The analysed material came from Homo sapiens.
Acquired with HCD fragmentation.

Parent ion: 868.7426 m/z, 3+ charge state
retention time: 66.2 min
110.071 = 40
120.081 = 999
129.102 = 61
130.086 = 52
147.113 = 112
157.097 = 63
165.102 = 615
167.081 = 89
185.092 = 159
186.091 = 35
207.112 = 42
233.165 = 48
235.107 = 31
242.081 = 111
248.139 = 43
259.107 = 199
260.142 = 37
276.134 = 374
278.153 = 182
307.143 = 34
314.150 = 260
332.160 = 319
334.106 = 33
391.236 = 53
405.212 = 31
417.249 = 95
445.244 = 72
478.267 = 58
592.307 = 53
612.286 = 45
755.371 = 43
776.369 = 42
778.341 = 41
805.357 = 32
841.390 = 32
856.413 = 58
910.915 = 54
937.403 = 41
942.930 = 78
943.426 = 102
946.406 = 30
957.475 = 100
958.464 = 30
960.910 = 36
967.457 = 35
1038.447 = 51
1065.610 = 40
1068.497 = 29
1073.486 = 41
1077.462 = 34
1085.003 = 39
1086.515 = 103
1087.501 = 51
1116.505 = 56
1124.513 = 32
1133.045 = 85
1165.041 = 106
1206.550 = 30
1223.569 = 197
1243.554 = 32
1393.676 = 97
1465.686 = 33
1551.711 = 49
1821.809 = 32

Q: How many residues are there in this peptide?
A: 23 residues long.

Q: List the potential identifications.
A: FQPSFIGM[+15.9949]ESAGIHETTYNSIMK
Posterior probability: 0.99

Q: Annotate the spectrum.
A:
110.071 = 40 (immonium H)
120.081 = 999 (immonium F)
129.102 = 61 (y(1)-18)
130.086 = 52 (y(1)-17)
147.113 = 112 (y(1))
157.097 = 63 (int(PS-28))
165.102 = 615 (?)
167.081 = 89 (int(PS-18))
185.092 = 159 (int(PS))
186.091 = 35 (?)
207.112 = 42 (int(SF-28))
233.165 = 48 (?)
235.107 = 31 (int(SF))
242.081 = 111 (?)
248.139 = 43 (a(2))
259.107 = 199 (b(2)-17)
260.142 = 37 (y(2)-18)
276.134 = 374 (b(2))
278.153 = 182 (y(2))
307.143 = 34 (?)
314.150 = 260 (int(PSF-18))
332.160 = 319 (int(PSF))
334.106 = 33 (int(GM[+15.9949]E))
391.236 = 53 (y(3))
405.212 = 31 (int(SFIG))
417.249 = 95 (?)
445.244 = 72 (int(PSFI))
478.267 = 58 (y(4))
592.307 = 53 (y(5))
612.286 = 45 (y(10)^2)
755.371 = 43 (y(6))
776.369 = 42 (y(14)^2)
778.341 = 41 (?)
805.357 = 32 (?)
841.390 = 32 (?)
856.413 = 58 (y(7))
910.915 = 54 (?)
937.403 = 41 (?)
942.930 = 78 (y(17)^2)
943.426 = 102 (y(17)^2 isotope)
946.406 = 30 (?)
957.475 = 100 (y(8))
958.464 = 30 (?)
960.910 = 36 (?)
967.457 = 35 (?)
1038.447 = 51 (?)
1065.610 = 40 (?)
1068.497 = 29 (y(9)-18)
1073.486 = 41 (?)
1077.462 = 34 (?)
1085.003 = 39 (?)
1086.515 = 103 (y(9))
1087.501 = 51 (?)
1116.505 = 56 (y(20)^2)
1124.513 = 32 (?)
1133.045 = 85 (y(21)-64^2)
1165.041 = 106 (y(21)^2)
1206.550 = 30 (y(10)-17)
1223.569 = 197 (y(10))
1243.554 = 32 (?)
1393.676 = 97 (y(12))
1465.686 = 33 (?)
1551.711 = 49 (?)
1821.809 = 32 (?)

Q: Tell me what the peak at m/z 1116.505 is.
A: The peak at m/z 1116.505 belongs to y(20)^2, i.e. the last 20 residues (SFIGMESAGIHETTYNSIMK), charge 2+.

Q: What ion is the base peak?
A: The ion observed at m/z 120.081 is immonium F. It represents the immonium ion of phenylalanine.